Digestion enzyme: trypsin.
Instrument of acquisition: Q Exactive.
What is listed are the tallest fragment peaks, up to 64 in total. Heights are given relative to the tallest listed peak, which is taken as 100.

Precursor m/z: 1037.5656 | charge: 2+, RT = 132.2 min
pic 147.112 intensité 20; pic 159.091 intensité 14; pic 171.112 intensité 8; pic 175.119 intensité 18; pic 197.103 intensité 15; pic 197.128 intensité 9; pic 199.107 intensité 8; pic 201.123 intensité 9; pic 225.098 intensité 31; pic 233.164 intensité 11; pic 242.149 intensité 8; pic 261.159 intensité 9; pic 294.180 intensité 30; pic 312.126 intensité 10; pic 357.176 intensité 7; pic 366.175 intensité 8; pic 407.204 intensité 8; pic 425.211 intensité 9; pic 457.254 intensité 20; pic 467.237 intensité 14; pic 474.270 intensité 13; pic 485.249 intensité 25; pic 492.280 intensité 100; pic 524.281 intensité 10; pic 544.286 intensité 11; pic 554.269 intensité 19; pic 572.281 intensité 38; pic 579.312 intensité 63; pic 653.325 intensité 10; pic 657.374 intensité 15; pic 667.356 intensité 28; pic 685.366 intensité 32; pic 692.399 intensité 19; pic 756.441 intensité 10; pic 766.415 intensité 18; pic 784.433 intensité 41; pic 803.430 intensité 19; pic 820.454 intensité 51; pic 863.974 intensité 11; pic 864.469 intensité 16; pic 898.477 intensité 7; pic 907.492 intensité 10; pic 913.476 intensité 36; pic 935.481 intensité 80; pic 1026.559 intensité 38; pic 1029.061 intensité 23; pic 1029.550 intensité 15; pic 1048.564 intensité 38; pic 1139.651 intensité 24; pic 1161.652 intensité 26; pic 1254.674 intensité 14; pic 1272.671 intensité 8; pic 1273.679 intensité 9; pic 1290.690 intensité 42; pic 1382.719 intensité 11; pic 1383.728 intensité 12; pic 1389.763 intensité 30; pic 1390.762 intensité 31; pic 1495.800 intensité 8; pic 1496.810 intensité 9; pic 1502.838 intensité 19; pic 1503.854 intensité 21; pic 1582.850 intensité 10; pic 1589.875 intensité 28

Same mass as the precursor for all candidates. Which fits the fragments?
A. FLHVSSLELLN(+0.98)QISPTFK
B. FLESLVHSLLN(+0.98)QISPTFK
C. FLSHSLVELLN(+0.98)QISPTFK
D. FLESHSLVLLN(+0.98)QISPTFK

C, namely FLSHSLVELLN(+0.98)QISPTFK. Matched b and y fragment ions: 20 for A, 18 for B, 27 for C and 18 for D.

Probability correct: 99%
Marked peaks: 147.112 [y1] | 294.180 [y2] | 492.280 [y4] | 579.312 [y5] | 692.399 [y6] | 820.454 [y7] | 935.481 [y8] | 1048.564 [y9] | 1161.652 [y10] | 1290.690 [y11] | 1389.763 [y12] | 1502.838 [y13] | 1589.875 [y14] | 863.974 [y15^2] | 907.492 [y16^2] | 261.159 [b2] | 485.249 [b4] | 572.281 [b5] | 685.366 [b6] | 784.433 [b7] | 913.476 [b8] | 1026.559 [b9] | 1139.651 [b10] | 1254.674 [b11] | 1382.719 [b12] | 1495.800 [b13] | 1582.850 [b14] | 474.270 [y4-H2O] | 803.430 [y7-NH3] | 1272.671 [y11-H2O] | 898.477 [y16-H2O^2] | 467.237 [b4-H2O] | 554.269 [b5-H2O] | 667.356 [b6-H2O] | 766.415 [b7-H2O] | 233.164 [a2] | 457.254 [a4] | 544.286 [a5] | 657.374 [a6] | 756.441 [a7] | 171.112 [internal PT-CO] | 197.103 [internal SH-CO] | 199.107 [internal PT] | 201.123 [internal LS] | 225.098 [internal SH] | 242.149 [internal QI] | 357.176 [internal LN(+0.98)Q] | 425.211 [internal LSHS] | 864.469 [y15^2+i] | 1273.679 [y11-H2O+i] | 1383.728 [b12+i] | 1390.762 [y12+i] | 1496.810 [b13+i]